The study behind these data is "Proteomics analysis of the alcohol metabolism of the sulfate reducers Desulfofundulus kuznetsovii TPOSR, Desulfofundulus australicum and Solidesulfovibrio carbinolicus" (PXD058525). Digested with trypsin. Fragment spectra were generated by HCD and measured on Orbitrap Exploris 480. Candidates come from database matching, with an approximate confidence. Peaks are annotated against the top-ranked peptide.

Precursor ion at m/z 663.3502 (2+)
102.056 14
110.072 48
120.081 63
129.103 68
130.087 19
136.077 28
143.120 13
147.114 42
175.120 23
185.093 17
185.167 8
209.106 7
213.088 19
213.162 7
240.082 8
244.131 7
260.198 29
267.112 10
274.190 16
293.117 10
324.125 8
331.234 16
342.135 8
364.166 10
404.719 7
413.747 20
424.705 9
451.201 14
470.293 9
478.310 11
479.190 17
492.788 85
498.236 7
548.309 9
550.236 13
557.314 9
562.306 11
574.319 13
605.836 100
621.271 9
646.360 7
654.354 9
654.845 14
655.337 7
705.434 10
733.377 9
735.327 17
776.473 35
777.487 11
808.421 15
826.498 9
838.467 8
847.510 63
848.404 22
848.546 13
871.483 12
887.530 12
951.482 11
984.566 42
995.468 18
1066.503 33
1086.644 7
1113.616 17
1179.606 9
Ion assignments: y1 147.114, y2 260.198, y3 331.234, y4 478.310, y6 705.434, y7 776.473, y8 847.510, y9 984.566, y9^2 492.788, y10 1113.616, y10^2 557.314, y11^2 605.836, b2 213.088, b3 342.135, b4 479.190, b5 550.236, b6 621.271, b8 848.404, b8^2 424.705, b9 995.468, b9^2 498.236, b10 1066.503, b11 1179.606, y1-H2O 129.103, y1-NH3 130.087, y10-H2O^2 548.309, b3-H2O 324.125, a2 185.093, parent-H2O^2 654.354, parent-NH3^2 654.845, internal HA 209.106, internal EH 267.112, internal PEH 364.166, immonium E 102.056, immonium H 110.072, immonium F 120.081
Top hit: DPEHAANLFALK 0.99
Chemical formula: C60H92N16O18
Theoretical neutral mass: 1324.6776 Da
Mass error: +6.3 ppm
Matched intensity: 73%
Bonds covered: 10 of 11
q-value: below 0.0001
From protein: O-acetylhomoserine aminocarboxypropyltransferase (C3Y92_16640, A0A4V0YR70)